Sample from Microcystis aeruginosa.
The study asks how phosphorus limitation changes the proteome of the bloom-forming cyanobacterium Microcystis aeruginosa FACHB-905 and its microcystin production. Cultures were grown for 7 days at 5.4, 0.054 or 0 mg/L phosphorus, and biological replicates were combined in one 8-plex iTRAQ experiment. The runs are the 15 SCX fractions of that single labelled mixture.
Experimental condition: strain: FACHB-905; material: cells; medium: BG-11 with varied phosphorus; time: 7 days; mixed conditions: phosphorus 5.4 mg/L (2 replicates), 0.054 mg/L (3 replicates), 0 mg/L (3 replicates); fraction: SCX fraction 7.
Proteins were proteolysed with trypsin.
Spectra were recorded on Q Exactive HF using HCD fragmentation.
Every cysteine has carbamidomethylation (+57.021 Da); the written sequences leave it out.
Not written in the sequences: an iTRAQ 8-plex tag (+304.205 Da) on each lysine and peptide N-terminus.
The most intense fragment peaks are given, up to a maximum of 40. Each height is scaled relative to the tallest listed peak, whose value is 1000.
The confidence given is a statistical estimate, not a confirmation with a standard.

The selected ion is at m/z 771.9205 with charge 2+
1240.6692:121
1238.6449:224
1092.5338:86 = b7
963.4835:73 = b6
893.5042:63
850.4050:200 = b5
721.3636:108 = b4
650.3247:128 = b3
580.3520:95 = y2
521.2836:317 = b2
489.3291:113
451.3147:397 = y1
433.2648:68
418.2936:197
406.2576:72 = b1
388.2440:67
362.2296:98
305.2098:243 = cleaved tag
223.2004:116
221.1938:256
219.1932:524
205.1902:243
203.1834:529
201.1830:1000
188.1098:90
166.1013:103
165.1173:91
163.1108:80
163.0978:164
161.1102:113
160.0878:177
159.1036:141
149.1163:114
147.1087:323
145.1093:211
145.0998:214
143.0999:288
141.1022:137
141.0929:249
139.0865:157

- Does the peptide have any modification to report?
  Yes, it is modified: deamidation on Q7.

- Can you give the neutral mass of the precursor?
  1541.826 Da, where the mass equals 2 times (m/z − 1.00728).

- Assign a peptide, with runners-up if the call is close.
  {"TDEAELQ[+0.9840]K": "99%"}